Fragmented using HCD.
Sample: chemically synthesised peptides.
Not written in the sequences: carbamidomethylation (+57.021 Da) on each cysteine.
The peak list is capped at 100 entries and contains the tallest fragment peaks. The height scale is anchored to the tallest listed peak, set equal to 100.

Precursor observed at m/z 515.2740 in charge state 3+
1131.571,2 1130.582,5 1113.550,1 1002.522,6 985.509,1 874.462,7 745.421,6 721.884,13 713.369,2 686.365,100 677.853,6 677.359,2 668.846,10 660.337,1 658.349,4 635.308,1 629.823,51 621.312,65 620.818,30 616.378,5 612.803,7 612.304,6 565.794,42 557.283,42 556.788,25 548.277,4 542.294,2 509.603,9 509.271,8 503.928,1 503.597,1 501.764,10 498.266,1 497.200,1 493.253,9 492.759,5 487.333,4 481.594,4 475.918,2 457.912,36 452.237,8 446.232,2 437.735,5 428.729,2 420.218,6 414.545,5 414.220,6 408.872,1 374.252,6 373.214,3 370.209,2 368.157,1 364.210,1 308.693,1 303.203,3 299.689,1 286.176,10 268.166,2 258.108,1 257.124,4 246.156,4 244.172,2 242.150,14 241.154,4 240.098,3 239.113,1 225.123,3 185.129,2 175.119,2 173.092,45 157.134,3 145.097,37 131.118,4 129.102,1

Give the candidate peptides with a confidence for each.
TALQQQEEEIKAR
Estimated probability: 99%
Competing matches: none in contention

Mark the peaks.
y1 175.119
y2 246.156
y3 374.252
y4 487.333
y4 2+ 244.172
y5 616.378
y5 2+ 308.693
y6 745.421
y6 2+ 373.214
y7 874.462
y7 2+ 437.735
y8 1002.522
y8 2+ 501.764
y9 1130.582
y9 2+ 565.794
y10 2+ 629.823
y10 3+ 420.218
y11 2+ 686.365
y11 3+ 457.912
y12 2+ 721.884
y12 3+ 481.594
b2 173.092
b3 286.176
b5 542.294
y5-H2O 2+ 299.689
y6-H2O 2+ 364.210
y7-H2O 2+ 428.729
y8-H2O 2+ 492.759
y8-NH3 2+ 493.253
y9-NH3 1113.550
y9-H2O 2+ 556.788
y9-NH3 2+ 557.283
y10-H2O 2+ 620.818
y10-NH3 2+ 621.312
y11-H2O 2+ 677.359
y11-NH3 2+ 677.853
y12-NH3 2+ 713.369
b3-H2O 268.166
a2 145.097
parent-H2O 3+ 509.271
parent-NH3 3+ 509.603
int AL-CO 157.134
int AL 185.129
int QE-H2O 240.098
int LQ 242.150
int QQ 257.124
int QE 258.108
int LQQ 370.209
int LQQQ 498.266